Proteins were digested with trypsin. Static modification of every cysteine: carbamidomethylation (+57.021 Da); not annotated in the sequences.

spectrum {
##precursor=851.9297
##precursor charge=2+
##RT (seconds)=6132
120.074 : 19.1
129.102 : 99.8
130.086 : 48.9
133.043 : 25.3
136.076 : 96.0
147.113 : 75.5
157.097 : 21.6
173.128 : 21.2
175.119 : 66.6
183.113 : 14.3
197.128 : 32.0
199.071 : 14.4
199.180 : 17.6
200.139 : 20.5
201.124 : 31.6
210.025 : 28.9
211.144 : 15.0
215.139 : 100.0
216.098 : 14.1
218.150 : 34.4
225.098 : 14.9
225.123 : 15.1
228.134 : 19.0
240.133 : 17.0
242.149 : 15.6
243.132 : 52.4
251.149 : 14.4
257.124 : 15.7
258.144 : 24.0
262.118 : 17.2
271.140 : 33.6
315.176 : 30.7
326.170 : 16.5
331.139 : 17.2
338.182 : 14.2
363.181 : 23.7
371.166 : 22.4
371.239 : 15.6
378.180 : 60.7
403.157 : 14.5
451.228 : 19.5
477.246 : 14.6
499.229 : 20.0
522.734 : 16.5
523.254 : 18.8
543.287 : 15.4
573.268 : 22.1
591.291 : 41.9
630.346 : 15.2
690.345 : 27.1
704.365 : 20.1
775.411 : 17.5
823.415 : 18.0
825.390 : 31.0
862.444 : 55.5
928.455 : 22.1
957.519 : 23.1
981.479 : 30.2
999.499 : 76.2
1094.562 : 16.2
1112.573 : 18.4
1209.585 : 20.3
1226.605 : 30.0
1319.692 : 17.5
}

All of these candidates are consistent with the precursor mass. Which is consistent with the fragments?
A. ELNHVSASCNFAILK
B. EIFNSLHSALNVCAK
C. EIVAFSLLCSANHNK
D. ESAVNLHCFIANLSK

B, namely EIFNSLHSALNVCAK. b and y ions matched to peaks: 2 for A, 13 for B, 2 for C and 1 for D.

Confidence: secure
Fragment matches: 147.11 -> y1 +K, 218.15 -> y2 +A, 378.18 -> y3 +C, 477.25 -> y4 +V, 591.29 -> y5 +N, 775.41 -> y7 +AL, 862.44 -> y8 +S, 243.13 -> b2 +EI, 704.37 -> b6, 928.46 -> b8 +HS, 999.50 -> b9 +A, 1112.57 -> b10 +L, 1226.61 -> b11 +N, 129.10 -> y1-H2O, 130.09 -> y1-NH3, 200.14 -> y2-H2O, 201.12 -> y2-NH3, 225.12 -> b2-H2O, 573.27 -> b5-H2O, 823.42 -> b7-H2O, 981.48 -> b9-H2O, 1094.56 -> b10-H2O, 1209.59 -> b11-NH3, 215.14 -> a2, 225.10 -> int HS, 228.13 -> int LN, 251.15 -> int LH, 262.12 -> int FN, 338.18 -> int SLH, 133.04 -> imm(C(cam))